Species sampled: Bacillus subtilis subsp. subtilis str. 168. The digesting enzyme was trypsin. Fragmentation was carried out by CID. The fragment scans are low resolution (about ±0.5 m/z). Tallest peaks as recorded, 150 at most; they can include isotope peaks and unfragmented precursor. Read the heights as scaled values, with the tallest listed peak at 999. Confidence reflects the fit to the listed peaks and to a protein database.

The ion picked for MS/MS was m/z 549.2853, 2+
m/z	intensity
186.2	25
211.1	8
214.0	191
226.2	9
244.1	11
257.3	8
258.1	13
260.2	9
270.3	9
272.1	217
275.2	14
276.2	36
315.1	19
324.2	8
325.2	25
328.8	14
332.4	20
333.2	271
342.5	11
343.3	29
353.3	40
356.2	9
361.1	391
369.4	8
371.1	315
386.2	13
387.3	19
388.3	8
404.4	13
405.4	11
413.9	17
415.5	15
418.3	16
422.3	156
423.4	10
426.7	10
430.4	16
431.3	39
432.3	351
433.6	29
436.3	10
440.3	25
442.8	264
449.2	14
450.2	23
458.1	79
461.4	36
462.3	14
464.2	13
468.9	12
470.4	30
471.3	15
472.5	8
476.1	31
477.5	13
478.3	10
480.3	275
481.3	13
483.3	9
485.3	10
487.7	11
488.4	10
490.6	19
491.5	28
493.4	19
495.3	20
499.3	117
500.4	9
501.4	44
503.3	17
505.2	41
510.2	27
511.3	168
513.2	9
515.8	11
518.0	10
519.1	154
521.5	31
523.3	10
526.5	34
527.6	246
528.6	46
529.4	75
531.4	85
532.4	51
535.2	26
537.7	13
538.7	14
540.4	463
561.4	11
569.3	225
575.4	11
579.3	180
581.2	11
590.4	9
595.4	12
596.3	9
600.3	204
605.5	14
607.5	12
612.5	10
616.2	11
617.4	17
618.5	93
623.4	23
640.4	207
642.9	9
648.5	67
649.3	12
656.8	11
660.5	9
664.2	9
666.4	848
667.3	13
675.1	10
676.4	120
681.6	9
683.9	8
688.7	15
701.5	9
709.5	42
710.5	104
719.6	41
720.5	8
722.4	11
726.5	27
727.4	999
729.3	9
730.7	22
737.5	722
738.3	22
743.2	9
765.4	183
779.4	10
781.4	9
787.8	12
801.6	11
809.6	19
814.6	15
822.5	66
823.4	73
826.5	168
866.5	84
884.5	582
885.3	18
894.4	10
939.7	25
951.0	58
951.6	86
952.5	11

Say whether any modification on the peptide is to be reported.
Yep: carbamylation on the N-terminus.

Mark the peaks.
mz,ion
276.2,y2 +EK
480.3,y4 +FG
579.3,y5 +V
666.4,y6 +S
737.5,y7 +A
884.5,y8 +F
442.8,y8(2+)
499.3,y9(2+) +I
214.0,b2 +[+43.0058]-GI
361.1,b3 +F
432.3,b4 +A
618.5,b6 +SV
765.4,b7 +F
822.5,b8 +G
951.6,b9 +E
866.5,y8-H2O
343.3,b3-H2O
501.4,b5-H2O
600.3,b6-H2O
186.2,a2
333.2,y3 or a3
540.4,p-H2O(2+)
481.3,y4+i
667.3,y6+i
885.3,y8+i
952.5,b9+i

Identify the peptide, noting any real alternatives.
[+43.0058]-GIFASVFGEK, very likely

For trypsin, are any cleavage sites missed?
None.

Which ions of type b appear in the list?
b2, b3, b4, b6, b7, b8 and b9.

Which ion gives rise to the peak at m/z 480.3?
The peak at m/z 480.3 is assigned to y4, which represents the last 4 residues (FGEK), charge 1+.

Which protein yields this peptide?
Galactokinase (galK, P39574), residues 7 to 16.